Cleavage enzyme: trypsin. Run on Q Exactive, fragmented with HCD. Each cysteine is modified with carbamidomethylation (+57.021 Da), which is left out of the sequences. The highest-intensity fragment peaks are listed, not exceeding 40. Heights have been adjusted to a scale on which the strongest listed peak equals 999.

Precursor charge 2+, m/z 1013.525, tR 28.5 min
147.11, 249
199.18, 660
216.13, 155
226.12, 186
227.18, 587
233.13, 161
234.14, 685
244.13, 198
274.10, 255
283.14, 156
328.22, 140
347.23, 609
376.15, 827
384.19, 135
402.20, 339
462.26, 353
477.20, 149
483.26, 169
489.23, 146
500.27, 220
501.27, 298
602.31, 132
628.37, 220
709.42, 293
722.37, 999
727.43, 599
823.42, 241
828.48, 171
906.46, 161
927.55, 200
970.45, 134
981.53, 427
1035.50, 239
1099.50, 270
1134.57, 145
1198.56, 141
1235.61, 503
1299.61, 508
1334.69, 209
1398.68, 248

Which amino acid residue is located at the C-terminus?
K, that is, lysine.

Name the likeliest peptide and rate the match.
ILTGDKVTVEM(ox)TPYDLSK
Match confidence: high
Competing matches: none close

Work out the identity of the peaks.
147.11 is y1, 234.14 is y2, 347.23 is y3, 462.26 is y4, 722.37 is y6, 823.42 is y7, 970.45 is y8, 1099.50 is y9, 1198.56 is y10, 1299.61 is y11, 1398.68 is y12, 227.18 is b2, 328.22 is b3, 500.27 is b5, 628.37 is b6, 727.43 is b7, 828.48 is b8, 927.55 is b9, 602.31 is b11 2+, 216.13 is y2-H2O, 906.46 is y8-CH4SO, 1035.50 is y9-CH4SO, 1134.57 is y10-CH4SO, 1235.61 is y11-CH4SO, 1334.69 is y12-CH4SO, 709.42 is b7-H2O, 199.18 is a2, 981.53 is p-CH4SO 2+, 244.13 is DK internal, 274.10 is TGD internal, 376.15 is PYD internal, 402.20 is TGDK internal, 477.20 is TVEM(ox) internal, 489.23 is PYDL internal